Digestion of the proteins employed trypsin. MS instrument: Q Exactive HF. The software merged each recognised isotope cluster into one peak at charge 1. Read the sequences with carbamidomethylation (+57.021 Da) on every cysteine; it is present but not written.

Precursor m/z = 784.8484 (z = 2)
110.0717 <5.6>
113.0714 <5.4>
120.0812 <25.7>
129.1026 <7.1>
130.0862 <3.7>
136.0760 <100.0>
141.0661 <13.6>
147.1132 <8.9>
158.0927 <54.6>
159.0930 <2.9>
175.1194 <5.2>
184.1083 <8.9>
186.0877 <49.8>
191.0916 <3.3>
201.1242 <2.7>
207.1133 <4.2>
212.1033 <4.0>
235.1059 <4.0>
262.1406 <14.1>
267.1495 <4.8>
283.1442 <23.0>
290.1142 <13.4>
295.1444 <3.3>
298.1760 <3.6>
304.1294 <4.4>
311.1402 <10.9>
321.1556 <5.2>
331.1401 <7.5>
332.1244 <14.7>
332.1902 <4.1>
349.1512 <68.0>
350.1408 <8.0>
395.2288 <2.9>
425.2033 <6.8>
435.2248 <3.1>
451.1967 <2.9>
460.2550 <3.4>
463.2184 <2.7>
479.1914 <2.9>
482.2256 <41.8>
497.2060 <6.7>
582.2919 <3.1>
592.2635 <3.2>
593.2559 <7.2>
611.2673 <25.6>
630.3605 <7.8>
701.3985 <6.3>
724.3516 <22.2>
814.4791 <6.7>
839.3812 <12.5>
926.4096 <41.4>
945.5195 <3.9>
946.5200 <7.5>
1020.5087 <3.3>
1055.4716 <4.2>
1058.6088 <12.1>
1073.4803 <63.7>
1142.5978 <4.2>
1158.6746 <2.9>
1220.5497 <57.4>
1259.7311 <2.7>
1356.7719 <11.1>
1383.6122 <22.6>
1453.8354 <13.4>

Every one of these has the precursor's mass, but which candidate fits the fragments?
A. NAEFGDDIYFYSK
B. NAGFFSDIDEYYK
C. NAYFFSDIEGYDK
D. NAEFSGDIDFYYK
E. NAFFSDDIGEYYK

Answer: C, NAYFFSDIEGYDK.

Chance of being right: 99%
Peaks accounted for:
120.0812  immonium F
129.1026  y1-H2O
130.0862  y1-NH3
136.0760  immonium Y
147.1132  y1
158.0927  a2
186.0877  b2
207.1133  int AY-CO
235.1059  int AY
262.1406  y2
267.1495  int FF-CO
283.1442  int YF-CO
295.1444  int FF
311.1402  int YF
321.1556  a3
331.1401  b3-H2O
332.1244  b3-NH3
349.1512  b3
425.2033  y3
463.2184  int FSDI
479.1914  b4-NH3
482.2256  y4
497.2060  int FFSD
593.2559  y5-H2O
611.2673  y5
724.3516  y6
839.3812  y7
926.4096  y8
1055.4716  y9-H2O
1073.4803  y9
1220.5497  y10
1383.6122  y11